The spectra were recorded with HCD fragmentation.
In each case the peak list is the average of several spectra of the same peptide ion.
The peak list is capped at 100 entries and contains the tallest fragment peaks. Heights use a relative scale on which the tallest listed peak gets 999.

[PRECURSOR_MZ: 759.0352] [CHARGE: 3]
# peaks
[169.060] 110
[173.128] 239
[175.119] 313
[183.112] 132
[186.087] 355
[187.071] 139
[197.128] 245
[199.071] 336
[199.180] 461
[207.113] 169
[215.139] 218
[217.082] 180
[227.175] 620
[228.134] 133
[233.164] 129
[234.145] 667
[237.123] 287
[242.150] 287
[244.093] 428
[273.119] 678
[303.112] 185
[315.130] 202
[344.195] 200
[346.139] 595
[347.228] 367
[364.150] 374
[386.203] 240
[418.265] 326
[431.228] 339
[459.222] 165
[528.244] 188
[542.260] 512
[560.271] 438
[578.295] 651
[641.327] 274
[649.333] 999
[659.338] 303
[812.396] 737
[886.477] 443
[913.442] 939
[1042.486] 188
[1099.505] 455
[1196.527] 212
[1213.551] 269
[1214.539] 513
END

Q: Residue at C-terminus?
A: Lysine (K).

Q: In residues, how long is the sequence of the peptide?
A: Peptide length = 21 residues.

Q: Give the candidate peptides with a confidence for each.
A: ESFLTVSGQLNGETYAC[Carbamidomethyl]ALSK
Assignment confidence: very strong, 99%

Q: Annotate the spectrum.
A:
- internal-GE-H2O, 169.060
- internal-GQ, 186.087
- internal-GE, 187.071
- internal-LT-H2O, 197.128
- b2-H2O, 199.071
- internal-LT, 215.139
- b2, 217.082
- internal-LN, 228.134
- y2, 234.145
- internal-QL, 242.150
- internal-SGQ, 273.119
- internal-AC[Carbamidomethyl]A, 303.112
- b3-H2O, 346.139
- y3, 347.228
- b3, 364.150
- internal-SGQL, 386.203
- y4, 418.265
- b4-H2O, 459.222
- b5-H2O, 560.271
- y6, 649.333
- b6-H2O, 659.338
- y7, 812.396
- y8, 913.442
- y9, 1042.486
- y10, 1099.505
- y11-NH3, 1196.527
- y11, 1213.551